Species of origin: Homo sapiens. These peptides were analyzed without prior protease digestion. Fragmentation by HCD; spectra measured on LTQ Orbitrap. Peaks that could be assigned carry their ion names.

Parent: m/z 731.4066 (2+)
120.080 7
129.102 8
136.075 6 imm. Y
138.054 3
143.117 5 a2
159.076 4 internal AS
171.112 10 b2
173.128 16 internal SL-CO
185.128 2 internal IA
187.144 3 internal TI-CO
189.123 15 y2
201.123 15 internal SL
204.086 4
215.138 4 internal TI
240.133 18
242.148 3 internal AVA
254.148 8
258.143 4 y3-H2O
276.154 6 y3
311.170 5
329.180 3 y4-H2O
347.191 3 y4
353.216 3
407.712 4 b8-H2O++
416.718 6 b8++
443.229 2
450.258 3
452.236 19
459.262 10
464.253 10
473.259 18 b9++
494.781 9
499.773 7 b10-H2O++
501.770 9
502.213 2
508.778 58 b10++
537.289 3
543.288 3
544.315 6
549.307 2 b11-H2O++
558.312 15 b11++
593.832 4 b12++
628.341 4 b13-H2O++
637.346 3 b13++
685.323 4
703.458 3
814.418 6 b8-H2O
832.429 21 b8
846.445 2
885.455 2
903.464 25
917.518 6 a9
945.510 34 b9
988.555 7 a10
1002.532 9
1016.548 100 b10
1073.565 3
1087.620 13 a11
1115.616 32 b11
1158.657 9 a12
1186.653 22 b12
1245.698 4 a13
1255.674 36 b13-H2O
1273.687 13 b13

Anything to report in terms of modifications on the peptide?
No reportable modification.

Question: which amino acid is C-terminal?
Glycine (G)

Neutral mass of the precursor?
Multiplying (m/z − 1.00728) by 2 gives a neutral mass of 1460.799 Da.

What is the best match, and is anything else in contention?
IGGPRSYTIAVASLG (0.99)

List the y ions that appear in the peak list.
y2, y3 and y4.